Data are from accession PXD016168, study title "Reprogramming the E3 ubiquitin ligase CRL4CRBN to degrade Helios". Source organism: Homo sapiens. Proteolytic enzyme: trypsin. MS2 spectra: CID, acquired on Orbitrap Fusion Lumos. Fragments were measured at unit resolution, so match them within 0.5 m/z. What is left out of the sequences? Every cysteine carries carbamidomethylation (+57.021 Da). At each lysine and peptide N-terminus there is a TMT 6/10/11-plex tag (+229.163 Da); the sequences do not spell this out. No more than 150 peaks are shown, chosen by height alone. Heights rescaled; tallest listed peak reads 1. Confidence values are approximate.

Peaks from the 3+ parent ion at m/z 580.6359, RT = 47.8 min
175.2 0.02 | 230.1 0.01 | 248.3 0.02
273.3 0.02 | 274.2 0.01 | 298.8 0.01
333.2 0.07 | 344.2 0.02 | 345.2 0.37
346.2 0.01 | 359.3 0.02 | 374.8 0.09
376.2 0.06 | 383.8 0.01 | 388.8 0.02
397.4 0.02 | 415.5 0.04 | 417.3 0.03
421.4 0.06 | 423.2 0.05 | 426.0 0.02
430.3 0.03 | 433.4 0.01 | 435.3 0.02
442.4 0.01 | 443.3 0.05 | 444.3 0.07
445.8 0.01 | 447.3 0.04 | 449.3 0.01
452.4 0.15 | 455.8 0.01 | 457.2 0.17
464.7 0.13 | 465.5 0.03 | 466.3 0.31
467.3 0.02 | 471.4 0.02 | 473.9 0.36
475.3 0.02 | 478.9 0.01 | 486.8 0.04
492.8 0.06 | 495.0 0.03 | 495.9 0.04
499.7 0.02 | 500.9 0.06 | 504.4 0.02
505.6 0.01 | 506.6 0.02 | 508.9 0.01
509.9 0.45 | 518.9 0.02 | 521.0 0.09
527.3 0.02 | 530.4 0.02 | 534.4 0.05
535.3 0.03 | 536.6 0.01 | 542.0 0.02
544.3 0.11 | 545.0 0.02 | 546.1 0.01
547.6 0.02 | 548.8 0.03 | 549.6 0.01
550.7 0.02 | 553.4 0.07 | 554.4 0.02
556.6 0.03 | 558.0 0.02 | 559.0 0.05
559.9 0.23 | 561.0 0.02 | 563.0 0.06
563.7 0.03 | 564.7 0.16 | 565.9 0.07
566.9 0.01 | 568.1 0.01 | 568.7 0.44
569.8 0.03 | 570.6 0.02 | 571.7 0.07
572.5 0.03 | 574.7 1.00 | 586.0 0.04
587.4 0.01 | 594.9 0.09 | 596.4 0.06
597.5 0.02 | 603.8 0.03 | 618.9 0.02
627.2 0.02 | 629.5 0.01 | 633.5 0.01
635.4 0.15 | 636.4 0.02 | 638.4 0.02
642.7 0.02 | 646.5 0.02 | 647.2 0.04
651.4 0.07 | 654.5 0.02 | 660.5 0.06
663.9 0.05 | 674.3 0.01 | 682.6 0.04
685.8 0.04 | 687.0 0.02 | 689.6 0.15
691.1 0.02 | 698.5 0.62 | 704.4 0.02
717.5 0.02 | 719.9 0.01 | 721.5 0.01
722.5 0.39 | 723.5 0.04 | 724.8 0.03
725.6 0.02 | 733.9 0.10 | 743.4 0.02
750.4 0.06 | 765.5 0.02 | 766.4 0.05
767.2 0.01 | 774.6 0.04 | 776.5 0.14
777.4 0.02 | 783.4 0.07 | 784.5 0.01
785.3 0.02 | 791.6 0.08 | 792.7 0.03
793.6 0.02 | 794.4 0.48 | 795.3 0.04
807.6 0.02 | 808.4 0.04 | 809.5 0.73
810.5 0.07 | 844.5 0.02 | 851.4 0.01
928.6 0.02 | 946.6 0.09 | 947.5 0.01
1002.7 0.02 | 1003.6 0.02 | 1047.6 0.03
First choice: DPN[Ammonia-loss]GPTHSSTLFVR
Conf.: likely
Precursor neutral mass: 1738.886 Da
Fragment matches:
345.2,b1
421.4,y3
457.2,b7-H2O²⁺
464.7,y8-H2O²⁺
466.3,b7²⁺
473.9,y8²⁺
509.9,b8²⁺
534.4,y4
544.3,b9-H2O²⁺
574.7,precursor-H2O³⁺
594.9,b10-H2O²⁺
596.4,b4
597.5,b4 isotope
603.8,b10²⁺
635.4,y5
636.4,y5 isotope
689.6,y13-H2O²⁺
698.5,y13²⁺
704.4,y6-H2O
722.5,y6
723.5,y6 isotope
733.9,b12²⁺
776.5,b6-H2O
777.4,b6-H2O isotope
783.4,b13²⁺
794.4,b6
795.3,b6 isotope
809.5,y7
810.5,y7 isotope
946.6,y8
947.5,y8 isotope
1047.6,y9